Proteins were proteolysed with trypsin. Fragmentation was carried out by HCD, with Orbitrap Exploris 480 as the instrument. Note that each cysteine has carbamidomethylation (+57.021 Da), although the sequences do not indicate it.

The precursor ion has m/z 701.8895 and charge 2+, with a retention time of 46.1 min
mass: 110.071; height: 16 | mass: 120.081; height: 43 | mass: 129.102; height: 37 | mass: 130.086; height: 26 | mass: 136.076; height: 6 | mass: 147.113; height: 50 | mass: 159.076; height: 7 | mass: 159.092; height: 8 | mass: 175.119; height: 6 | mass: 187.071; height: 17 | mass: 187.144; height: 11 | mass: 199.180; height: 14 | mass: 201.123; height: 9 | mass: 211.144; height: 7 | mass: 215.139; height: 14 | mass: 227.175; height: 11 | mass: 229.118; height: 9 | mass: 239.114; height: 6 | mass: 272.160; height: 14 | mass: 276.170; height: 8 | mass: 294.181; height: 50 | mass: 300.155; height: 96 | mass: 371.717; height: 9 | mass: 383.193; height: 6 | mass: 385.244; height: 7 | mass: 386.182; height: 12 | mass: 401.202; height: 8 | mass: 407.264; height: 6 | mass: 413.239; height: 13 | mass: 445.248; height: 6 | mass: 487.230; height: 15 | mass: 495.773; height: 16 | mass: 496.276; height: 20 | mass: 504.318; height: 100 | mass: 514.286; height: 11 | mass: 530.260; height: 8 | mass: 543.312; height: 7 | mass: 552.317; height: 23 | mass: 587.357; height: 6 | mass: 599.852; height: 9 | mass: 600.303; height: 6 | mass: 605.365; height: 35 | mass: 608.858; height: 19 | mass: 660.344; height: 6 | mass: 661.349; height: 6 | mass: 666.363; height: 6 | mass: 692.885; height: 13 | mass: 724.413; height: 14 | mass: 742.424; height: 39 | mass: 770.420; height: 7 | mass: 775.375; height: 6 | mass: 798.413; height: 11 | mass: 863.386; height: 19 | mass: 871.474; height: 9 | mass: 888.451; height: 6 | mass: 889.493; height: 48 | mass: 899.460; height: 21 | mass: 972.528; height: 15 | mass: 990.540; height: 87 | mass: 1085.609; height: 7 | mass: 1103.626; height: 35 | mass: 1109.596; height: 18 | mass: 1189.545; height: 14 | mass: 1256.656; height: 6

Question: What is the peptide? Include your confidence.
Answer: {"ADILTFHTPLFK": "confident, 99%"}

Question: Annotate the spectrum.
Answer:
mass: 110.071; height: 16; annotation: imm(H) | mass: 120.081; height: 43; annotation: imm(F) | mass: 129.102; height: 37; annotation: y1-H2O | mass: 130.086; height: 26; annotation: y1-NH3 | mass: 136.076; height: 6; annotation: ? | mass: 147.113; height: 50; annotation: y1 | mass: 159.076; height: 7; annotation: a2 | mass: 159.092; height: 8; annotation: ? | mass: 175.119; height: 6; annotation: ? | mass: 187.071; height: 17; annotation: b2 | mass: 187.144; height: 11; annotation: int(LT-CO) | mass: 199.180; height: 14; annotation: int(IL-CO) | mass: 201.123; height: 9; annotation: int(DI-CO) | mass: 211.144; height: 7; annotation: int(PL) | mass: 215.139; height: 14; annotation: int(LT) | mass: 227.175; height: 11; annotation: int(IL) | mass: 229.118; height: 9; annotation: int(DI) | mass: 239.114; height: 6; annotation: int(HT) | mass: 272.160; height: 14; annotation: a3 | mass: 276.170; height: 8; annotation: y2-H2O | mass: 294.181; height: 50; annotation: y2 | mass: 300.155; height: 96; annotation: b3 | mass: 371.717; height: 9; annotation: y6++ | mass: 383.193; height: 6; annotation: ? | mass: 385.244; height: 7; annotation: a4 | mass: 386.182; height: 12; annotation: int(TFH) | mass: 401.202; height: 8; annotation: ? | mass: 407.264; height: 6; annotation: y3 | mass: 413.239; height: 13; annotation: b4 | mass: 445.248; height: 6; annotation: y7++ | mass: 487.230; height: 15; annotation: int(TFHT) | mass: 495.773; height: 16; annotation: y8++ | mass: 496.276; height: 20; annotation: b5-H2O | mass: 504.318; height: 100; annotation: y4 | mass: 514.286; height: 11; annotation: b5 | mass: 530.260; height: 8; annotation: ? | mass: 543.312; height: 7; annotation: y9-H2O++ | mass: 552.317; height: 23; annotation: y9++ | mass: 587.357; height: 6; annotation: y5-H2O | mass: 599.852; height: 9; annotation: y10-H2O++ | mass: 600.303; height: 6; annotation: ? | mass: 605.365; height: 35; annotation: y5 | mass: 608.858; height: 19; annotation: y10++ | mass: 660.344; height: 6; annotation: ? | mass: 661.349; height: 6; annotation: b6 | mass: 666.363; height: 6; annotation: ? | mass: 692.885; height: 13; annotation: precursor-H2O++ | mass: 724.413; height: 14; annotation: y6-H2O | mass: 742.424; height: 39; annotation: y6 | mass: 770.420; height: 7; annotation: a7 | mass: 775.375; height: 6; annotation: ? | mass: 798.413; height: 11; annotation: b7 | mass: 863.386; height: 19; annotation: ? | mass: 871.474; height: 9; annotation: y7-H2O | mass: 888.451; height: 6; annotation: ? | mass: 889.493; height: 48; annotation: y7 | mass: 899.460; height: 21; annotation: b8 | mass: 972.528; height: 15; annotation: y8-H2O | mass: 990.540; height: 87; annotation: y8 | mass: 1085.609; height: 7; annotation: y9-H2O | mass: 1103.626; height: 35; annotation: y9 | mass: 1109.596; height: 18; annotation: b10 | mass: 1189.545; height: 14; annotation: ? | mass: 1256.656; height: 6; annotation: b11

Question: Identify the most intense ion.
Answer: The ion y4 accounts for m/z 504.318: the last 4 residues (PLFK), charge 1+.

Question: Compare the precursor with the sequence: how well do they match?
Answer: The theoretical value, m/z 701.8901, yields a relative error of -0.8 ppm.

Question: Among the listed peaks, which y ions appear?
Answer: y1, y2, y3, y4, y5, y6, y7, y8, y9 and y10.

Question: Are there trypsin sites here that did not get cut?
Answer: Zero.